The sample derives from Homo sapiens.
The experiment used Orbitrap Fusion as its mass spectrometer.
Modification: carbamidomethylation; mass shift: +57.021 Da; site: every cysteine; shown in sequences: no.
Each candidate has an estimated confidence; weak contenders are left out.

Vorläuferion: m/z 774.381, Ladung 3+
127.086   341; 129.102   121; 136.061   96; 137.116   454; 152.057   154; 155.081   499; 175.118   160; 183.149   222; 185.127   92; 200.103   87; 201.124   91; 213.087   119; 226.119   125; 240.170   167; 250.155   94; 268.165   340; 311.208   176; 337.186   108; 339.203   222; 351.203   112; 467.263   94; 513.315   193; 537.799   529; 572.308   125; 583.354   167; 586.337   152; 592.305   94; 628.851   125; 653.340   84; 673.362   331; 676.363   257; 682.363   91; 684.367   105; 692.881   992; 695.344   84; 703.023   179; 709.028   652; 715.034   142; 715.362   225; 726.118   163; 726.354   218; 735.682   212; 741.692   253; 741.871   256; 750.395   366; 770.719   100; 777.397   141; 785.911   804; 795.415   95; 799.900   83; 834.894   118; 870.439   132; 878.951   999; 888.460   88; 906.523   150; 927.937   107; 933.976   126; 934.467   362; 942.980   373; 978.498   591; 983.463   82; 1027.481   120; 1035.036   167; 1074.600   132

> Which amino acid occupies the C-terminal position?
It is arginine (R).

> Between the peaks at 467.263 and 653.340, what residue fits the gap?
The distance between the peaks is 186.077, which fits the residue mass of tryptophan (W), 186.079.

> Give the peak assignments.
127.086 -> a2; 155.081 -> b2; 175.118 -> y1; 185.127 -> int IA; 200.103 -> int AQ; 226.119 -> int PQ; 240.170 -> a3; 250.155 -> b3-H2O; 268.165 -> b3; 311.208 -> a4; 339.203 -> b4; 467.263 -> b5; 513.315 -> y4; 537.799 -> y9^2; 572.308 -> y10-H3PO4^2; 628.851 -> y11-H3PO4^2; 653.340 -> b6; 692.881 -> y13-H3PO4^2; 741.871 -> y13^2; 750.395 -> y14-H3PO4^2; 785.911 -> y15-H3PO4^2; 834.894 -> y15^2; 878.951 -> y16-H3PO4^2; 927.937 -> y16^2; 942.980 -> y17-H3PO4^2; 978.498 -> y18-H3PO4^2; 983.463 -> y17-NH3^2; 1027.481 -> y18^2; 1035.036 -> y19-H3PO4^2; 1074.600 -> y9

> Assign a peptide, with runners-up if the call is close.
GPIAQWADGAIS[+79.9663]PNGHRPQLR (0.99)

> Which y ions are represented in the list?
y1, y4, y9, y13, y15, y16 and y18.

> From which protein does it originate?
WASH complex subunit 2A (WASHC2A, Q641Q2), residues 1064 to 1084; it is shared, with other genes numbering 1.

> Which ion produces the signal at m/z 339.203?
m/z 339.203 corresponds to b4, i.e. the first 4 residues (GPIA), charge 1+.

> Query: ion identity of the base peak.
m/z 878.951 is labelled y16-H3PO4^2, which refers to the last 16 residues (WADGAISPNGHRPQLR), charge 2+ after loss of phosphoric acid.